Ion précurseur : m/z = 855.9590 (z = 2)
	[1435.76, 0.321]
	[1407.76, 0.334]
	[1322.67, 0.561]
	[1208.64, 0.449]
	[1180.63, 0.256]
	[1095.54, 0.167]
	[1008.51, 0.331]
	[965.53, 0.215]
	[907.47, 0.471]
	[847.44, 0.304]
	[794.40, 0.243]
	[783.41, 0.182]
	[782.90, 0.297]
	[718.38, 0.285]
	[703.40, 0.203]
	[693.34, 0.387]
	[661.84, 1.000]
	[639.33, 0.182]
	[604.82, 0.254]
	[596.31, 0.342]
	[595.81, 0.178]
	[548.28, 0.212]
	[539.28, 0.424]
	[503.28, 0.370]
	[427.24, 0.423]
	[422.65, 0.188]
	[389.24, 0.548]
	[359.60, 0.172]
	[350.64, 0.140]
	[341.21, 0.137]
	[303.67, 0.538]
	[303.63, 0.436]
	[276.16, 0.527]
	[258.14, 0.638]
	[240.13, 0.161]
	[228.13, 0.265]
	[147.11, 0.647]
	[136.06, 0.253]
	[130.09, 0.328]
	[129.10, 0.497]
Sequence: AAQRHETLTSLNLEK
Certainty: 99%
PTMs: none | Theoretical neutral mass: 1709.9060 Da | Mass error: -1.5 ppm | Explained intensity: 81% | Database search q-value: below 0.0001 | Organism: Homo sapiens | Order taken from the database: A1-R4, H5-E6
Explained peaks:
	[1435.76, 0.321] [b13]
	[1407.76, 0.334] [a13]
	[1322.67, 0.561] [b12]
	[1208.64, 0.449] [b11]
	[1180.63, 0.256] [a11]
	[1095.54, 0.167] [b10]
	[1008.51, 0.331] [b9]
	[965.53, 0.215] [n/a]
	[907.47, 0.471] [b8]
	[847.44, 0.304] [prec-NH3 2+]
	[794.40, 0.243] [b7]
	[783.41, 0.182] [n/a]
	[782.90, 0.297] [b14 2+]
	[718.38, 0.285] [b13 2+]
	[703.40, 0.203] [y6]
	[693.34, 0.387] [b6]
	[661.84, 1.000] [b12 2+]
	[639.33, 0.182] [n/a]
	[604.82, 0.254] [b11 2+]
	[596.31, 0.342] [b11-NH3 2+]
	[595.81, 0.178] [b11-H2O 2+]
	[548.28, 0.212] [b10 2+]
	[539.28, 0.424] [b10-H2O 2+]
	[503.28, 0.370] [y4]
	[427.24, 0.423] [b4]
	[422.65, 0.188] [n/a]
	[389.24, 0.548] [y3]
	[359.60, 0.172] [n/a]
	[350.64, 0.140] [n/a]
	[341.21, 0.137] [n/a]
	[303.67, 0.538] [n/a]
	[303.63, 0.436] [n/a]
	[276.16, 0.527] [y2]
	[258.14, 0.638] [y2-H2O]
	[240.13, 0.161] [n/a]
	[228.13, 0.265] [internal LN]
	[147.11, 0.647] [y1]
	[136.06, 0.253] [n/a]
	[130.09, 0.328] [y1-NH3]
	[129.10, 0.497] [y1-H2O]

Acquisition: Species in the dataset: Caenorhabditis elegans and Homo sapiens. Cleaved with trypsin. Which instrument and fragmentation? Q Exactive HF and HCD.